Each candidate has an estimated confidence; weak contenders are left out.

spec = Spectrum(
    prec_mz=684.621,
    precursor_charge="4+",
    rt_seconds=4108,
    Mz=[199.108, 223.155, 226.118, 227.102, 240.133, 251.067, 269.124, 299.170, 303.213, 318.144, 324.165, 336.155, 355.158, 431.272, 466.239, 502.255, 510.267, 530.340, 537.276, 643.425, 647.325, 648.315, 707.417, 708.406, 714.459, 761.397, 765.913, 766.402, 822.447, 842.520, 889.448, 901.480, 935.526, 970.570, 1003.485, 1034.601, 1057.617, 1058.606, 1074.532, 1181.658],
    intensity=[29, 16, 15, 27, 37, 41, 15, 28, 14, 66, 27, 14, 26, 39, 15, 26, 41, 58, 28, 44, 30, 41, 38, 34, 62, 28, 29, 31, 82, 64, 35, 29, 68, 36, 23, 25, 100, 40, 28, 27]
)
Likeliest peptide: QASIQHIQNAIDTEKSQQALVQKR as its M+1 isotope [90%]
Formula: C115H196N38O39 | Matched intensity: 64% | Bonds covered: 11 of 23 | Measured neutral mass: 2734.455 Da (M+1 peak) | Order not fixed by the main ion series: Q1-A10, T13-K15, K23-R24
Fragment annotation:
ion	m/z
y2	303.213
y3	431.272
y4	530.340
y5	643.425
y6	714.459
y7	842.520
y8	970.570
y9	1057.617
y12++	708.406
y13++	765.913
y14++	822.447
b3-H2O	269.124
b5-H2O	510.267
b6-H2O	647.325
b6-NH3	648.315
b6-H2O++	324.165
b7-NH3	761.397
b8-NH3	889.448
b9-NH3	1003.485
b9-NH3++	502.255
b10-NH3	1074.532
b10-H2O++	537.276
internal NAI	299.170
internal SIQH	466.239

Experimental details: Sampled organism(s): Homo sapiens. Sample conditions: material: colon mucosa biopsy; clinical group: rheumatoid arthritis, gastrointestinal healthy; method: label-free LC-MS/MS, Q Exactive Plus, positive DDA. The digest was prepared with trypsin. Fragmentation: HCD.